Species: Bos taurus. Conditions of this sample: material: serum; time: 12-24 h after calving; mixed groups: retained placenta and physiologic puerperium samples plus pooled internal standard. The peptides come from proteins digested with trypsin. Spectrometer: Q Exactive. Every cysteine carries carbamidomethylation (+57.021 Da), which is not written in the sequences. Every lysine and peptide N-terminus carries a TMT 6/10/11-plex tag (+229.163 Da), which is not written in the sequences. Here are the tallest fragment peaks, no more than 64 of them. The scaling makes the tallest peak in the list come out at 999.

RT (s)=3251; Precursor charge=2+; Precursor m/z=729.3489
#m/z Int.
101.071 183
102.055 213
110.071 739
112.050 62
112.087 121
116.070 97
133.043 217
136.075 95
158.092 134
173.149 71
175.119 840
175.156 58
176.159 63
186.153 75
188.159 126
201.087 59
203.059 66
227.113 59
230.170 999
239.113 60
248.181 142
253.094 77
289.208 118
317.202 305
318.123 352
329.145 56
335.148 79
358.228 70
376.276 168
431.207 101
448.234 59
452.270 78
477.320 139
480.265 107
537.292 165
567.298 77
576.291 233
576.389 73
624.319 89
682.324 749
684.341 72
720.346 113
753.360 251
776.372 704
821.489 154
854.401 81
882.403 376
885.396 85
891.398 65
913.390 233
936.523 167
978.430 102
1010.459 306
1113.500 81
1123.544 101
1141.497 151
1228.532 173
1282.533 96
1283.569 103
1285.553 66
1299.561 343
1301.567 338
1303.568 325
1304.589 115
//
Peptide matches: {"SYSDAEQLCR": "99%"}
PTMs: only the fixed ones
Formula: C57[13C]4H97N16[15N]O22S
Mass error: +0.9 ppm
Intensity explained: 61%
Explained peaks:
  175.119 y1 +R
  335.148 y2 +C
  448.234 y3 +L
  576.291 y4 +Q
  776.372 y6 +AE
  891.398 y7 +D
  978.430 y8 +S
  1141.497 y9 +Y
  317.202 b1 +S
  480.265 b2 +Y
  567.298 b3 +S
  682.324 b4 +D
  753.360 b5 +A
  882.403 b6 +E
  1010.459 b7 +Q
  1123.544 b8 +L
  1283.569 b9 +C
  158.092 y1-NH3
  318.123 y2-NH3
  431.207 y3-NH3
  289.208 a1
  452.270 a2
  720.346 precursor-H2O++
  201.087 internal AE
  329.145 internal AEQ
  101.071 immonium Q
  102.055 immonium E
  112.087 immonium R-NH3
  133.043 immonium C(cam)
  136.075 immonium Y
  230.170 cleaved tag